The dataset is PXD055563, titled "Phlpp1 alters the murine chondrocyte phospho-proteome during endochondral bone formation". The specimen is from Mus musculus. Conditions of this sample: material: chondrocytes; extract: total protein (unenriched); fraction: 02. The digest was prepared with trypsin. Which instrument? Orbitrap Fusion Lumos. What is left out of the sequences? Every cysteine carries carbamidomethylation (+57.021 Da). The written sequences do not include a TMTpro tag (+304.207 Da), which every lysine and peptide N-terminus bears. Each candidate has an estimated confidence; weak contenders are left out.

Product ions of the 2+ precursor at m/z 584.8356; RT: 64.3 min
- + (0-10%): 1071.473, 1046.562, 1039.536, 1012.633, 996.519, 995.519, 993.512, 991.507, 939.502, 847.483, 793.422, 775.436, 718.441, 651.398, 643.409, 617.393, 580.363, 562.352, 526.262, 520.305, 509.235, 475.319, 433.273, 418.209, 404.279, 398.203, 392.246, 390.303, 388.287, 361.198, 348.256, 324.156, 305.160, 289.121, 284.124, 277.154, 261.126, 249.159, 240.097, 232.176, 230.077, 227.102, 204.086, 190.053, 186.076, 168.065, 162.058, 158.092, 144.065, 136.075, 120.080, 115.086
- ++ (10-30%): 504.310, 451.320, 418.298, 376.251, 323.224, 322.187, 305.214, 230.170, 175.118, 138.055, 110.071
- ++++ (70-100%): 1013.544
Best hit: AQLTEFR, 0.99
Chemical formula: C46[13C]7H86N12[15N]2O15
Matched intensity: 23%
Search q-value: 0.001
Organism: Mus musculus
Measured neutral mass: 1167.657 Da
Annotation: 322.19 (y(2)), 305.21 (whole tag), 175.12 (y(1)), 504.31 (b(2)), 376.25 (b(1)), 120.08 (imm. F), 617.39 (b(3)), 158.09 (y(1)-NH3), 305.16 (y(2)-NH3), 847.48 (b(5)), 718.44 (b(4)), 348.26 (a(1)), 793.42 (y(6))